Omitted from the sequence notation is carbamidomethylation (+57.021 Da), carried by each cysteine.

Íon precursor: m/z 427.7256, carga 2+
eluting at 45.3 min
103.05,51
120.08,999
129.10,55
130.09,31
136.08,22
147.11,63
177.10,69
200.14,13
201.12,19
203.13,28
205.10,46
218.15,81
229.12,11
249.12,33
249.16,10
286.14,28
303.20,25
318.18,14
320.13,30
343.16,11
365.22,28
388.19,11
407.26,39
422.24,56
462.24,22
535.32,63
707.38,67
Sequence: FGDLGFAK
ID confidence: 99%
Molecular formula: C41H59N9O11
Mass error: +3.8 ppm
Matched intensity: 88%
Bond coverage: 7 of 7
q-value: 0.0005
Source protein: OmpA-like domain-containing protein (HMPREF9195_00885, A0AA87NSX2)
Residues: 171-178
Observed mass: 853.437 Da
Residues the ladder does not order: none
Fragment assignments: 120.08 immonium F, 129.10 y1-H2O, 130.09 y1-NH3, 147.11 y1, 177.10 a2, 200.14 y2-H2O, 201.12 y2-NH3, 205.10 b2, 218.15 y2, 229.12 int(DL), 286.14 int(GDL), 318.18 int(LGF), 320.13 b3, 343.16 int(GDLG), 365.22 y3, 422.24 y4, 535.32 y5, 707.38 y7

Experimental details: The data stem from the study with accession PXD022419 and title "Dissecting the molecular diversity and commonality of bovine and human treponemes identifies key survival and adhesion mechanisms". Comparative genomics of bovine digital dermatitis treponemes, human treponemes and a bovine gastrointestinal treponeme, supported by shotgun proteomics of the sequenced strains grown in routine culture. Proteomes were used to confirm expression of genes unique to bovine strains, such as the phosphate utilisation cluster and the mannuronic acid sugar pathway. Conditions of this sample: material: cell pellet. The protease used was trypsin. Spectrometer: Q Exactive.